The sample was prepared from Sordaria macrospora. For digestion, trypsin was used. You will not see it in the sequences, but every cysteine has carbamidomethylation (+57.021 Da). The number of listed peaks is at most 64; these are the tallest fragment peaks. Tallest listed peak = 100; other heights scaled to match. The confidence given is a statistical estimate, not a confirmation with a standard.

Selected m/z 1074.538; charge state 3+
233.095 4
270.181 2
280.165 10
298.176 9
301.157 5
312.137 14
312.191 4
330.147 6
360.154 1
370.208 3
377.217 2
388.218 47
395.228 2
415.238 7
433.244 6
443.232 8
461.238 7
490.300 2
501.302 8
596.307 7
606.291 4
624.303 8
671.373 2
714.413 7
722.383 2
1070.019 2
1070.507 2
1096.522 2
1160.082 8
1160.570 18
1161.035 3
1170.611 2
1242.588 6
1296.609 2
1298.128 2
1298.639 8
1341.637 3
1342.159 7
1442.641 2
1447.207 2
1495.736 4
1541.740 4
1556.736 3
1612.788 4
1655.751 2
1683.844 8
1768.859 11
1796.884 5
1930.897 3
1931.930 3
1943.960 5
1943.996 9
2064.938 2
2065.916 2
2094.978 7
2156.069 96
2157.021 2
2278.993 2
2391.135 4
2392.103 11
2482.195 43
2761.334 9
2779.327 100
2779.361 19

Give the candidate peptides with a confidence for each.
MTPLPSIYYPDFIAANQENRADNVLPGSK
Posterior probability: 0.99

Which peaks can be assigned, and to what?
{"233.095": "b2", "280.165": "LPS-H2O internal", "298.176": "LPS internal", "312.137": "b3-H2O", "312.191": "TPL internal", "330.147": "b3", "360.154": "PDF internal", "370.208": "y4-H2O", "388.218": "y4", "395.228": "PLPS internal", "415.238": "a4", "443.232": "b4", "461.238": "PSIY internal", "501.302": "y5", "624.303": "PSIYY internal", "671.373": "PLPSIY internal", "714.413": "y7", "722.383": "b7-H2O", "1070.019": "y20-NH3^2+", "1170.611": "y11", "1612.788": "y15", "1683.844": "y16", "1943.996": "y18", "2156.069": "y20", "2482.195": "y22", "2761.334": "y25-H2O", "2779.361": "y25"}